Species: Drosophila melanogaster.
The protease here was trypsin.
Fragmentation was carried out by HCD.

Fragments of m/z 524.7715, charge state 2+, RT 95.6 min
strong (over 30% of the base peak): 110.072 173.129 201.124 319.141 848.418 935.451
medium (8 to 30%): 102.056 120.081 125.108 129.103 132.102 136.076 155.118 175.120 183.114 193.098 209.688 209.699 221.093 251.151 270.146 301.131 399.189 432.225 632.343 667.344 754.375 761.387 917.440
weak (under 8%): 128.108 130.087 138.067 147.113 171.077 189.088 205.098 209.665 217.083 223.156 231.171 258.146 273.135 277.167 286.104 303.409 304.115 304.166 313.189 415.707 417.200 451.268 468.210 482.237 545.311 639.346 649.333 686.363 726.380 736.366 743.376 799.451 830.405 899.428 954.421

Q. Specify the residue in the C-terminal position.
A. Y = tyrosine.

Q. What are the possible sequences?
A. LSSESLLHY
How sure: very strong, 99%

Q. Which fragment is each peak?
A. E immonium = 102.06 | H immonium = 110.07 | Y immonium = 136.08 | a2 = 173.13 | b2-H2O = 183.11 | internal SE-CO = 189.09 | b2 = 201.12 | internal SE = 217.08 | internal LH-CO = 223.16 | internal LH = 251.15 | b3-H2O = 270.15 | internal SSE-H2O = 286.10 | y2-H2O = 301.13 | internal SSE = 304.12 | y2 = 319.14 | b4-H2O = 399.19 | y7-H2O++ = 415.71 | b4 = 417.20 | y3 = 432.23 | internal SLLH = 451.27 | y4 = 545.31 | y5 = 632.34 | y6-H2O = 743.38 | y6 = 761.39 | y7-H2O = 830.41 | y7 = 848.42 | y8-H2O = 917.44 | y8 = 935.45